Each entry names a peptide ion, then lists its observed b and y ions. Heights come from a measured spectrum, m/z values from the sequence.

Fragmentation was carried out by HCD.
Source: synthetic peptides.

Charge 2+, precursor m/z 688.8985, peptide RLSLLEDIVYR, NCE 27
175.1190	40	y1
338.1823	8	y2
414.2347	4	b7²⁺
520.3110	4	b9²⁺
550.3348	100	y4
665.3617	13	y5
712.4352	16	b6
827.4622	89	b7
907.4883	6	y7
940.5462	13	b8
1039.6146	20	b9
1107.6045	9	y9
1202.6780	26	b10
1220.6885	20	y10

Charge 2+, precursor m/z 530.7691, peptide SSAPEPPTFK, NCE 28
147.1128	3	y1
175.0713	5	b2
246.1084	3	b3
295.1708	1	y5²⁺
408.2185	100	y7²⁺
443.7371	18	y8²⁺
492.2816	2	y4
589.3344	47	y5
718.3770	5	y6
815.4298	43	y7
886.4669	5	y8

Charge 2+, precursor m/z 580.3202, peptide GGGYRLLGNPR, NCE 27
175.1190	35	y1
272.1717	59	y2
335.1350	11	b4
386.2146	10	y3
443.2361	52	y4
491.2361	25	b5
494.7880	5	y8²⁺
523.2987	6	y9²⁺
551.8094	16	y10²⁺
556.3202	53	y5
669.4042	57	y6
717.4042	20	b7
774.4257	11	b8
888.4686	100	b9

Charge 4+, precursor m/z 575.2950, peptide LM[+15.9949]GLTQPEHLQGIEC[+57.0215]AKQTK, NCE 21
261.1267	20	b2
546.9471	13	y14³⁺
623.3159	20	y16³⁺
680.0177	100	y18³⁺
729.0295	13	y19³⁺
819.9171	20	y14²⁺